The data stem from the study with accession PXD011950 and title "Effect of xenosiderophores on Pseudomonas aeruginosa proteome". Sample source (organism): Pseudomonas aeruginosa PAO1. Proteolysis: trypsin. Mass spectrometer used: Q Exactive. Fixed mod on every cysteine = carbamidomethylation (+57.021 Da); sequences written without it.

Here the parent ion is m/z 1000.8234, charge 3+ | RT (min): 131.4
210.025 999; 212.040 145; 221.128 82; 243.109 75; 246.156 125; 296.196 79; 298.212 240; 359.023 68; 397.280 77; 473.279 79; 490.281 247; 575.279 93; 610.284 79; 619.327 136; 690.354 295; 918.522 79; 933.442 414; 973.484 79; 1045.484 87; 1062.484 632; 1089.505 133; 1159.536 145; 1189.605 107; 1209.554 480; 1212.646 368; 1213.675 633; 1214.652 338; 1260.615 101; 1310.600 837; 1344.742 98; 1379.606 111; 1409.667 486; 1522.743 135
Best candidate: AATTTFMQNQIGDVLVTFENEAEMIAR
Confidence: high
Other possibilities: -
Chemical formula: C129H206N34O44S2; Precursor error: +3.8 ppm; Bonds covered: 11 of 26; Protein: Thiosulfate-binding protein (cysP, Q9I3L9); Residues: 196-222
Assigned peaks: y2 (246.156) | y4 (490.281) | y5 (619.327) | y6 (690.354) | y8 (933.442) | y9 (1062.484) | y10 (1209.554) | y11 (1310.600) | y12 (1409.667) | y13 (1522.743) | b13 (1379.606) | b6-18 (575.279) | internal-QN (243.109)